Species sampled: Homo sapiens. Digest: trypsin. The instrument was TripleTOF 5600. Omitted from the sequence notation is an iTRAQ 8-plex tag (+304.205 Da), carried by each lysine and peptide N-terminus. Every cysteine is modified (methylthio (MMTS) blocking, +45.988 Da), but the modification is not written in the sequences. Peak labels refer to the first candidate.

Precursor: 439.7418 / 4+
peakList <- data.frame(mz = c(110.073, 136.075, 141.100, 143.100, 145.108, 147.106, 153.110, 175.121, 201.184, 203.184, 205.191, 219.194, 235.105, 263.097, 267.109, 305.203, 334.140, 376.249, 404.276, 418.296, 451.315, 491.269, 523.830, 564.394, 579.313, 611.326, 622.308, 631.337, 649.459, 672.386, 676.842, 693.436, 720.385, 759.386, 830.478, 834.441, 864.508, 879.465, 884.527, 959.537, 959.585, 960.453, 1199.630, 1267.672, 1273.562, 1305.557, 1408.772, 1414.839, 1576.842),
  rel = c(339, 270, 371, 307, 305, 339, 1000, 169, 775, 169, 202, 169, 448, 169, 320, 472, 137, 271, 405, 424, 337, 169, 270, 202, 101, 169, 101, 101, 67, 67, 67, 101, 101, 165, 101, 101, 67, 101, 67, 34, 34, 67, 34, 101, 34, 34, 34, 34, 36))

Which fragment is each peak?
451.315 -> y(1); 564.394 -> y(2); 693.436 -> y(3); 959.537 -> y(5); 676.842 -> y(8)++; 404.276 -> b(1); 110.073 -> imm H

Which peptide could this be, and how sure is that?
VMCIEHEIK
Estimated probability: 0.99

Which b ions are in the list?
b1.

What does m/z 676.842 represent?
The signal at m/z 676.842 corresponds to y(8)++, namely the last 8 residues (MCIEHEIK), charge 2+.

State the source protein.
Signal transducer and activator of transcription 1-alpha/beta (STAT1, P42224), residues 153 to 161.

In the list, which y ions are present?
y1, y2, y3, y5 and y8.